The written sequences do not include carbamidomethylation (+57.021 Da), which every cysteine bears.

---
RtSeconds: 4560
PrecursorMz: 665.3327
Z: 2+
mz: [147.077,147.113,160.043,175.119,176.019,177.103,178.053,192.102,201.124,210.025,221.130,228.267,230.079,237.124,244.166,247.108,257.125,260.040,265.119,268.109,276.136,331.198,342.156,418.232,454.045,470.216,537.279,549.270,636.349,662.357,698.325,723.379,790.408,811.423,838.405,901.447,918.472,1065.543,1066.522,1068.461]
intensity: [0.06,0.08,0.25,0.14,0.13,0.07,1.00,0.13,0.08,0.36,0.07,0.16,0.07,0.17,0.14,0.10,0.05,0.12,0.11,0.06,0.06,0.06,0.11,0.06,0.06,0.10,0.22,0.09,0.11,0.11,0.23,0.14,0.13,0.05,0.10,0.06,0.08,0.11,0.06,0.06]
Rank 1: YTFQQIMSSPK - secure
Modifications: none
Molecular formula: C60H92N14O18S
Intensity explained: 24%
Bonds covered: 9 of 10
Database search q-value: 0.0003
Measured neutral mass: 1328.651 Da
Matched peaks:
ion	m/z
a2	237.124
y2	244.166
y7	790.408
y6	662.357
b2	265.119
y9	1065.543
b2-H2O	247.108
y5	549.270
y8	918.472
y1	147.113
y8-NH3	901.447
y3	331.198
y4	418.232

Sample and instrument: The analysed material came from Temnothorax nylanderi. Cleaved with trypsin. Mass spectrometer: Q Exactive HF. Fragmentation method: HCD.